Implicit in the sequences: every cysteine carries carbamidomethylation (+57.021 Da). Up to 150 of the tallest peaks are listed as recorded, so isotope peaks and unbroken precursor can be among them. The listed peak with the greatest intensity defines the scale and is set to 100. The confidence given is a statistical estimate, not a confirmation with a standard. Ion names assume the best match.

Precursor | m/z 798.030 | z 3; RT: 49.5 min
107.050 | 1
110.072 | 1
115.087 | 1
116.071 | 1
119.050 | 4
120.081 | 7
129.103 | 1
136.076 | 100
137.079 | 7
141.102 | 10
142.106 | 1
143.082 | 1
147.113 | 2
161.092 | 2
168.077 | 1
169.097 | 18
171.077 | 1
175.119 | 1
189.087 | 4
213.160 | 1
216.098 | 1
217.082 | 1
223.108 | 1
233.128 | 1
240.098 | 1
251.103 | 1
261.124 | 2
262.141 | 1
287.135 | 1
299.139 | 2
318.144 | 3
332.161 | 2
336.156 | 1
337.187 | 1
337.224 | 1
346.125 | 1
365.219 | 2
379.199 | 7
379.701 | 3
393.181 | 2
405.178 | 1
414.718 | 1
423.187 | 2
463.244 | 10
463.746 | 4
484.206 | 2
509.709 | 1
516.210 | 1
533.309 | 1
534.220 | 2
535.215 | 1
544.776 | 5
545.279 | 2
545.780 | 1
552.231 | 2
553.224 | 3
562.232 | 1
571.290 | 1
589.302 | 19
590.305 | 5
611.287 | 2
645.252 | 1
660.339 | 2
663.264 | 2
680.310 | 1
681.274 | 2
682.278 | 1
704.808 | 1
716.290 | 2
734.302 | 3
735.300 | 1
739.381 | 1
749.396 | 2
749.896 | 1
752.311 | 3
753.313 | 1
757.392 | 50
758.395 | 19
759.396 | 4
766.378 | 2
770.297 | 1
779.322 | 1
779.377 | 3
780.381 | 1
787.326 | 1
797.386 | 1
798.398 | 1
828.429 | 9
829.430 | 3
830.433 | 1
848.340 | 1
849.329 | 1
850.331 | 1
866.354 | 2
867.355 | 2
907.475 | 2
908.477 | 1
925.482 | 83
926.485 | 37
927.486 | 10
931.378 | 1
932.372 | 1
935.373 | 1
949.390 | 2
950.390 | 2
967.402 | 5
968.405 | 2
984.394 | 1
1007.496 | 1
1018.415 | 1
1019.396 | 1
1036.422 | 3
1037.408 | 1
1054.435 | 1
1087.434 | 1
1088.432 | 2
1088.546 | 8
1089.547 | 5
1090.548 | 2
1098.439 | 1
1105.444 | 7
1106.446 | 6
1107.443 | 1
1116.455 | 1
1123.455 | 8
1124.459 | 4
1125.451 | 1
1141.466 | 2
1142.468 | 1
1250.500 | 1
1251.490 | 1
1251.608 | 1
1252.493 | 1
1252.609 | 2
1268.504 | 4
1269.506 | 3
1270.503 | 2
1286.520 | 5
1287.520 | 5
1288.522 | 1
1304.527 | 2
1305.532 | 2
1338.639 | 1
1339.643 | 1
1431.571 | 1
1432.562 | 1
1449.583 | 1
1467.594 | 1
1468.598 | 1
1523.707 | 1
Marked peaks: 147.113 = y1 +K, 262.141 = y2 +D, 393.181 = y3 +M, 589.302 = y5 +PV, 660.339 = y6 +A, 757.392 = y7 +P, 379.199 = y7++, 828.429 = y8 +A, 414.718 = y8++, 925.482 = y9 +P, 463.244 = y9++, 1088.546 = y10 +Y, 544.776 = y10++, 1251.608 = y11 +Y, 1338.639 = y12 +S, 189.087 = b2 +ST, 336.156 = b3 +F, 423.187 = b4 +S, 552.231 = b5 +E, 681.274 = b6 +E, 752.311 = b7 +A, 866.354 = b8 +N, 967.402 = b9 +T, 1054.435 = b10 +S, 1141.466 = b11 +S, 1304.527 = b12 +Y, 1467.594 = b13 +Y, 129.103 = y1-H2O, 571.290 = y5-H2O, 739.381 = y7-H2O, 907.475 = y9-H2O, 171.077 = b2-H2O, 318.144 = b3-H2O, 405.178 = b4-H2O, 534.220 = b5-H2O, 663.264 = b6-H2O, 734.302 = b7-H2O, 848.340 = b8-H2O, 849.329 = b8-NH3, 949.390 = b9-H2O, 1036.422 = b10-H2O, 1037.408 = b10-NH3, 1123.455 = b11-H2O, 1286.520 = b12-H2O, 1449.583 = b13-H2O, 161.092 = a2, 141.102 = int PA-CO, 169.097 = int PA, 216.098 = int NT, 217.082 = int SE, 223.108 = int SY-CO, 233.128 = int YP-CO, 251.103 = int SY, 261.124 = int YP, 287.135 = int ANT, 332.161 = int YPA, 337.187 = int PAPA, 346.125 = int SEE, 365.219 = int PAPV, 533.309 = int PAPAPV, 611.287 = int PAPVMD, 120.081 = Imm-F, 136.076 = Imm-Y, 137.079 = Imm-Y isotope, 142.106 = int PA-CO isotope, 379.701 = y7++ isotope, 463.746 = y9++ isotope, 545.279 = y10++ isotope, 545.780 = y10++ 2nd isotope, 590.305 = y5 isotope, 682.278 = b6 isotope, 735.300 = b7-H2O isotope, 753.313 = b7 isotope, 758.395 = y7 isotope, 759.396 = y7 2nd isotope, 829.430 = y8 isotope, 830.433 = y8 2nd isotope, 850.331 = b8-NH3 isotope, 867.355 = b8 isotope, 908.477 = y9-H2O isotope, 926.485 = y9 isotope, 927.486 = y9 2nd isotope, 950.390 = b9-H2O isotope, 968.405 = b9 isotope, 1089.547 = y10 isotope, 1090.548 = y10 2nd isotope, 1124.459 = b11-H2O isotope, 1142.468 = b11 isotope, 1287.520 = b12-H2O isotope, 1288.522 = b12-H2O 2nd isotope, 1305.532 = b12 isotope, 1339.643 = y12 isotope, 1468.598 = b13 isotope
Top hit: STFSEEANTSSYYPAPAPVMDK [high]
Elemental formula: C105H154N24O38S | Intensity explained: 88% | Protein's organism: Homo sapiens | Neutral mass: 2391.068 Da

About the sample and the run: Organism of origin: Homo sapiens. The sample: strain: U2OS; material: cells; extract: SUMO-modified peptides enriched; method: Q Exactive HF, fractionated; fraction: fraction 3. The sample was digested using trypsin. The spectra were recorded with HCD fragmentation.